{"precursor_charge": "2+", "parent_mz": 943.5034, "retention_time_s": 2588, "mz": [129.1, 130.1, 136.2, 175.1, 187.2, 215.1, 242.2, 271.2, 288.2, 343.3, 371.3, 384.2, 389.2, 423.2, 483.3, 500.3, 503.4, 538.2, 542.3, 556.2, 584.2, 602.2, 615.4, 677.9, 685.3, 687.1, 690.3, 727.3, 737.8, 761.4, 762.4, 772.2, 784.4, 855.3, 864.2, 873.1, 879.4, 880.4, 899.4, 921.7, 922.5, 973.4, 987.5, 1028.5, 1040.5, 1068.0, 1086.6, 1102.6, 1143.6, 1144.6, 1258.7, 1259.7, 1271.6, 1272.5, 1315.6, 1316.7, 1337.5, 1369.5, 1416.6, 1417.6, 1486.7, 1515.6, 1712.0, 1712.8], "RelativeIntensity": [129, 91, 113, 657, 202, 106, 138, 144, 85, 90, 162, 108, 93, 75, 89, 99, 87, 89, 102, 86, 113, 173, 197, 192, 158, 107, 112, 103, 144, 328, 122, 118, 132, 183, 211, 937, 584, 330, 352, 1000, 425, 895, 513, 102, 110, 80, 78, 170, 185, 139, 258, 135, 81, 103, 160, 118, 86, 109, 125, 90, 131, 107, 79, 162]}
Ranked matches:
1. TLREQGVDENETLLLR - 99%
PTMs: none; Elemental formula: C79H136N24O29; Calculated monoisotopic mass: 1884.9905 Da; Explained intensity: 32%; Backbone bonds with an ion: 11 of 15; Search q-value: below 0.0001; Neutral mass: 1884.992 Da
Peak assignments: 175.1 y1, 187.2 a2, 215.1 b2, 271.2 y2-NH3, 288.2 y2, 343.3 a3, 371.3 b3, 384.2 y3-NH3, 483.3 b4-NH3, 500.3 b4, 615.4 y5, 685.3 b6, 727.3 y6-NH3, 784.4 b7, 899.4 b8, 987.5 y8, 1028.5 b9, 1102.6 y9, 1258.7 y11, 1259.7 y11+i, 1271.6 b11, 1515.6 y13, 1712.0 b15

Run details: Sample: Xenopus laevis. Recorded for this sample: material: egg extract; extract: biotinylated H3.3 N-terminal tail peptide pull-down, streptavidin beads. enzyme=trypsin. Tandem mass spectra were obtained on Orbitrap Fusion by means of HCD fragmentation. The fragment scans are low resolution (about ±0.5 m/z).